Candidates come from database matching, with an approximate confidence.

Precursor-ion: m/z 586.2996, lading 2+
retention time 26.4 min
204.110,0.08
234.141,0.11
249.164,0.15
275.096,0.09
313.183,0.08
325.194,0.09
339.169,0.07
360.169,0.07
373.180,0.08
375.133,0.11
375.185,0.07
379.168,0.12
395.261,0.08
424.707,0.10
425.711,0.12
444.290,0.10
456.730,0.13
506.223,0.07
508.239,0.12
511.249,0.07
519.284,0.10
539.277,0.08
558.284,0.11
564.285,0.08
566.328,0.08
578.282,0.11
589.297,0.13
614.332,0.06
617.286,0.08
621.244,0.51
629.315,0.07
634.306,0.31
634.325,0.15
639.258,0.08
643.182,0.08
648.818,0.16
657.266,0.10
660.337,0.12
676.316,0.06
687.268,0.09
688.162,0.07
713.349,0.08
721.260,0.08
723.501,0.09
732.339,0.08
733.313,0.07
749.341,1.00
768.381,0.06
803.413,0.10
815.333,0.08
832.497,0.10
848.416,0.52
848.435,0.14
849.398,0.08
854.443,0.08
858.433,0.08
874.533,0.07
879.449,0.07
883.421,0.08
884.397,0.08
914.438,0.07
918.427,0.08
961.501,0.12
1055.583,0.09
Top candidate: [-17.0265]-QVIVDDRESK - confident, 99%
PTMs: cyclisation to pyroglutamate on the N-terminus | Chemical formula: C49H82N14O19 | Error: -2.9 ppm | Matched intensity: 31% | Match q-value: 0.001 | Precursor neutral mass: 1170.585 Da
Fragment annotation:
204.110,0.08 ?
234.141,0.11 y2
249.164,0.15 ?
275.096,0.09 ?
313.183,0.08 ?
325.194,0.09 ?
339.169,0.07 ?
360.169,0.07 ?
373.180,0.08 int. RES
375.133,0.11 ?
375.185,0.07 ?
379.168,0.12 ?
395.261,0.08 ?
424.707,0.10 y7²⁺
425.711,0.12 ?
444.290,0.10 ?
456.730,0.13 ?
506.223,0.07 ?
508.239,0.12 ?
511.249,0.07 ?
519.284,0.10 y4
539.277,0.08 ?
558.284,0.11 ?
564.285,0.08 ?
566.328,0.08 ?
578.282,0.11 ?
589.297,0.13 ?
614.332,0.06 ?
617.286,0.08 y5-NH3
621.244,0.51 ?
629.315,0.07 ?
634.306,0.31 y5
634.325,0.15 ?
639.258,0.08 ?
643.182,0.08 ?
648.818,0.16 ?
657.266,0.10 ?
660.337,0.12 ?
676.316,0.06 ?
687.268,0.09 ?
688.162,0.07 ?
713.349,0.08 ?
721.260,0.08 ?
723.501,0.09 ?
732.339,0.08 ?
733.313,0.07 ?
749.341,1.00 y6
768.381,0.06 ?
803.413,0.10 ?
815.333,0.08 ?
832.497,0.10 ?
848.416,0.52 y7
848.435,0.14 ?
849.398,0.08 ?
854.443,0.08 ?
858.433,0.08 ?
874.533,0.07 ?
879.449,0.07 ?
883.421,0.08 ?
884.397,0.08 ?
914.438,0.07 ?
918.427,0.08 ?
961.501,0.12 y8
1055.583,0.09 ?

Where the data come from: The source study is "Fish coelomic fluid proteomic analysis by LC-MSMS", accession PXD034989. Enzyme used for proteolysis: trypsin. Instrument | timsTOF Pro.